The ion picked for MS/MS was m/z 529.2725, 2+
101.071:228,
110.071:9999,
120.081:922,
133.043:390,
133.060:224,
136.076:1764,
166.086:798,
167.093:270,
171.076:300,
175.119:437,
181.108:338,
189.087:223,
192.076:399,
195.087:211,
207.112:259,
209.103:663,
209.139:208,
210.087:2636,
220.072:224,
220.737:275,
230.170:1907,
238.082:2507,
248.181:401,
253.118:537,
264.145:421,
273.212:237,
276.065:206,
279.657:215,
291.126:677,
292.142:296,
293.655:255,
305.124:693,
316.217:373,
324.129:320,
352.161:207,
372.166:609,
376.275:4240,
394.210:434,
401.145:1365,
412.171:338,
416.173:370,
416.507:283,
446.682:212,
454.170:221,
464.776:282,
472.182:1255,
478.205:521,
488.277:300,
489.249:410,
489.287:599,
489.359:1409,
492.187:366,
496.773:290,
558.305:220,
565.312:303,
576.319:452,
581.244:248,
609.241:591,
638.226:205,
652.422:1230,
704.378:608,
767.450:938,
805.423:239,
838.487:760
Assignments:
* 101.071 = imm(Q)
* 120.081 = imm(F)
* 166.086 = y1+
* 230.170 = intact tag
* 253.118 = y2+
* 489.287 = b3+
* 558.305 = b4-H2O+
* 576.319 = b4+
* 704.378 = b5+
* 805.423 = b6+
Proposed peptide: (+229.16)-SATSQTSF 0.70
Precursor neutral mass: 1056.530 Da

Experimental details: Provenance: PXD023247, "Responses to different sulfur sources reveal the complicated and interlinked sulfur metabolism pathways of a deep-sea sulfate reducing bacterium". This sample is of Oceanidesulfovibrio marinus origin. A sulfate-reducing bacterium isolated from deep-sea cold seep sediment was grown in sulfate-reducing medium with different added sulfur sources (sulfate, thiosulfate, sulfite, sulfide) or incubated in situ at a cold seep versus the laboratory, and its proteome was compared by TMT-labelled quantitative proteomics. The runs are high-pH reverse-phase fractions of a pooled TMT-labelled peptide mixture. Conditions of this sample: run type: fraction series; strain: CS1; material: cells. The sample was digested using trypsin. For these measurements the instrument was Q Exactive Plus and fragmentation was done by HCD.